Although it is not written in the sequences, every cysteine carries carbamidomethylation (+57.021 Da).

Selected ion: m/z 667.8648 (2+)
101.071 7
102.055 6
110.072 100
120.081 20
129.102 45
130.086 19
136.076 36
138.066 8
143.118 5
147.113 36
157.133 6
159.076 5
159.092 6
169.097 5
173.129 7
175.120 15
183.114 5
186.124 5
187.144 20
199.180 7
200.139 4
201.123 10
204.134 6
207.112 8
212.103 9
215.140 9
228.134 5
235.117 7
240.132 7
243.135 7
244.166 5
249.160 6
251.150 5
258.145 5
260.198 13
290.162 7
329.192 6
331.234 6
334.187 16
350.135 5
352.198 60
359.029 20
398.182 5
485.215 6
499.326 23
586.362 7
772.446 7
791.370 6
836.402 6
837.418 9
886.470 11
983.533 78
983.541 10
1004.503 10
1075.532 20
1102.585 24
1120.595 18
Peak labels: immonium H (110.072); y1-H2O (129.102); y1-NH3 (130.086); y1 (147.113); immonium W (159.092); internal-PA (169.097); a2 (187.144); internal-PN (212.103); b2 (215.140); internal-LH (251.150); y2 (260.198); y3 (331.234); b3-H2O (334.187); b3 (352.198); internal-PNW (398.182); internal-PNWS (485.215); y5 (499.326); y6 (586.362); y7 (772.446); b7 (836.402); y8 (886.470); y9 (983.533); b9 (1004.503); b10 (1075.532); y10-H2O (1102.585); y10 (1120.595)
Putative IDs:
#1 TLHPNWSPAAIK	99%
Mods: none
Formula: C62H95N17O16
Monoisotopic mass: 1333.7143 Da
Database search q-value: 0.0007
Order taken from the database: T1-L2, P8-A9

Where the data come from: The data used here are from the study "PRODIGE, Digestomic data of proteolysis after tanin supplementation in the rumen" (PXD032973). Sample: Medicago x varia. Proteolysis: trypsin.